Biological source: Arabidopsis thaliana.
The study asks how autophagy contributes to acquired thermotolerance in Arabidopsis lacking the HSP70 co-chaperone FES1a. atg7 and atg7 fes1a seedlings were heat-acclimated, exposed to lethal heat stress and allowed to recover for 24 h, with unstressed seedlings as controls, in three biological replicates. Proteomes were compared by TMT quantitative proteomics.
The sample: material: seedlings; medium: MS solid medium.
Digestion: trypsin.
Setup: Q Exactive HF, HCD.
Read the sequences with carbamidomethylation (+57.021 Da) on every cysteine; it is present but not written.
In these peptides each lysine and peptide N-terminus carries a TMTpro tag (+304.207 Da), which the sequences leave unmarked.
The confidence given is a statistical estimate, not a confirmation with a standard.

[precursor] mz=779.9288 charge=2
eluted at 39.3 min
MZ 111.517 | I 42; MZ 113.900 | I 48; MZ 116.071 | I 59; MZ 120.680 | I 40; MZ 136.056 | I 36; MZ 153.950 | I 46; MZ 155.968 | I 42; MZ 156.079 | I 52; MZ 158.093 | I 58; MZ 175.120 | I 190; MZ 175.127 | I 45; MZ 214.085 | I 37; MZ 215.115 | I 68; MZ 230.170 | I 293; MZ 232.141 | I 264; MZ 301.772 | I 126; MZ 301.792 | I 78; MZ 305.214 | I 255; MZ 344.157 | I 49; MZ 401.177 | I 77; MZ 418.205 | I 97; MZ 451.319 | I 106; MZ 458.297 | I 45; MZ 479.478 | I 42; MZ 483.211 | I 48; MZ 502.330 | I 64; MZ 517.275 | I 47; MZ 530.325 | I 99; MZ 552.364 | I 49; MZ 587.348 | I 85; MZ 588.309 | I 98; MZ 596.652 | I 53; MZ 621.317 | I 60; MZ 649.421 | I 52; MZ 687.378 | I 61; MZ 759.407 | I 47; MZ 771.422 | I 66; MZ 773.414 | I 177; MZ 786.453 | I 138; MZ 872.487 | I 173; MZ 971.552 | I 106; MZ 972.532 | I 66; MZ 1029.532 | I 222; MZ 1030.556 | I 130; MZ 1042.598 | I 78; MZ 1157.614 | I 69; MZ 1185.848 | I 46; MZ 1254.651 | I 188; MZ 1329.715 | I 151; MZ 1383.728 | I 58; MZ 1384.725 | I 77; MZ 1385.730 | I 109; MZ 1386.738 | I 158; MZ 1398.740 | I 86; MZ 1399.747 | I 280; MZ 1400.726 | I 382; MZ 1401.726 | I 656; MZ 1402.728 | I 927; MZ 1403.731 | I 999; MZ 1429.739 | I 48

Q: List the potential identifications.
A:
1. PQGGEVVAVGEGR, probability 99%

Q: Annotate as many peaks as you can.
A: 158.093: y1-NH3+, 175.120: y1+, 215.115: y2-NH3+, 232.141: y2+, 305.214: cleaved tag, 344.157: y3-NH3+, 401.177: y4-NH3+, 418.205: y4+, 502.330: a2+, 517.275: y5+, 530.325: b2+, 587.348: b3+, 588.309: y6+, 687.378: y7+, 771.422: prec-NH3++, 773.414: b5+, 786.453: y8+, 872.487: b6+, 971.552: b7+, 1029.532: y11+, 1042.598: b8+, 1384.725: b12+, 1385.730: b12+ M+1, 1386.738: b12+ M+2

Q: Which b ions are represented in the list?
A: b2, b3, b5, b6, b7, b8 and b12.

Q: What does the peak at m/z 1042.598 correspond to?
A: The signal at m/z 1042.598 corresponds to b8+, namely the first 8 residues (PQGGEVVA), charge 1+.